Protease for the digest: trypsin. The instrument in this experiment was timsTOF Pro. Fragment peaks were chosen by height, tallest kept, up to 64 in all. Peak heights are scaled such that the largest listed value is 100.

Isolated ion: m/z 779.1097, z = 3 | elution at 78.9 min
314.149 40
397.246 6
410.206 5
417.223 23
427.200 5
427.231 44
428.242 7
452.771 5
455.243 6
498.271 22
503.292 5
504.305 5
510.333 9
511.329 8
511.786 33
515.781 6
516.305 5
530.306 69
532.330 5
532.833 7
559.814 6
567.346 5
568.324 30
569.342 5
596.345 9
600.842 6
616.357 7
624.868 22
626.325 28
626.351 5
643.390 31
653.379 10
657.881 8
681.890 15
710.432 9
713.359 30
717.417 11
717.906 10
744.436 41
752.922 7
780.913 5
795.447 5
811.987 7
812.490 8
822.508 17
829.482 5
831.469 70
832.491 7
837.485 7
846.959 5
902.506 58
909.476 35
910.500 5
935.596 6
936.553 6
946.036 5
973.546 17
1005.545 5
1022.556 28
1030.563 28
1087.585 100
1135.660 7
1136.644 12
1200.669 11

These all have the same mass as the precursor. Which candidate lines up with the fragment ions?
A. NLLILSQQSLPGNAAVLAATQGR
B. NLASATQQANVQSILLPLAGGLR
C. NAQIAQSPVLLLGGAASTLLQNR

(C)

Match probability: 99%
Matched peaks: y3+ = 417.223; y4+ = 530.306; y5+ = 643.390; y6+ = 744.436; y7+ = 831.469; y8+ = 902.506; y9+ = 973.546; y10+ = 1030.563; y10++ = 515.781; y11+ = 1087.585; y12+ = 1200.669; y12++ = 600.842; y16++ = 811.987; y21+++ = 717.417; b3+ = 314.149; b4+ = 427.231; b5+ = 498.271; b6+ = 626.325; b7+ = 713.359; b9+ = 909.476; b10+ = 1022.556; b11+ = 1135.660; y19-H2O++ = 946.036; b4-NH3+ = 410.206; b10-NH3+ = 1005.545; SPVL internal = 397.246; y16++ isotope = 812.490